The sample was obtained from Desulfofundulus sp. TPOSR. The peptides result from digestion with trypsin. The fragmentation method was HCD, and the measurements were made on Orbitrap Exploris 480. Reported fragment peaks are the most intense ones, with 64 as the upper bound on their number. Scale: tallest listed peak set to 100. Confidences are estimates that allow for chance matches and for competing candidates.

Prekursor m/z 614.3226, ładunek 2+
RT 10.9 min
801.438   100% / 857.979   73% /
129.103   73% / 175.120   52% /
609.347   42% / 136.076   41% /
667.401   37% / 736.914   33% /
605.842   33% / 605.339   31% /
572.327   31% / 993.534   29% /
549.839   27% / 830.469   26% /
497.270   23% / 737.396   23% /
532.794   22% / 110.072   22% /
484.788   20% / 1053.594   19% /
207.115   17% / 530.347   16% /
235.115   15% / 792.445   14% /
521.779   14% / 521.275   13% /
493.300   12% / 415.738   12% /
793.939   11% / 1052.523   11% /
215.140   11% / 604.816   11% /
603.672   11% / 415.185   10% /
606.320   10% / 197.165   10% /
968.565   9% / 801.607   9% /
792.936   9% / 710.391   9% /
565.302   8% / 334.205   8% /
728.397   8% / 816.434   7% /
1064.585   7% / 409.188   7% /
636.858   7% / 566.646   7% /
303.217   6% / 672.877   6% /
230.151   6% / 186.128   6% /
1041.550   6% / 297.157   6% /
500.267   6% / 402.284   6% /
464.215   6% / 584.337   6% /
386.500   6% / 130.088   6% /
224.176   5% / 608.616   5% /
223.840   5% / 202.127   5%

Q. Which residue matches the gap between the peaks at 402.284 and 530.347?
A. The gap comes to 128.063. The residue that fits is glutamine (Q), residue mass 128.059.

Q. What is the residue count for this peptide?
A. It has 9 residues.

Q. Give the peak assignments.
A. 175.120 = y1 +R; 303.217 = y2 +K; 402.284 = y3 +V; 530.347 = y4 +Q; 667.401 = y5 +H; 334.205 = y5 2+; 830.469 = y6 +Y; 415.738 = y6 2+; 993.534 = y7 +Y; 497.270 = y7 2+; 1064.585 = y8 +A; 532.794 = y8 2+; 207.115 = a2; 110.072 = imm H; 136.076 = imm Y

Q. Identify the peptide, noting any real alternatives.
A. YAYYHQVKR
Estimated confidence: 99%

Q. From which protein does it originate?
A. High molecular weight rubredoxin (GFC01_00965, A0A6N7ING5, Desulfofundulus thermobenzoicus), residues 147 to 155; the same sequence is also encoded elsewhere (other genes: 1).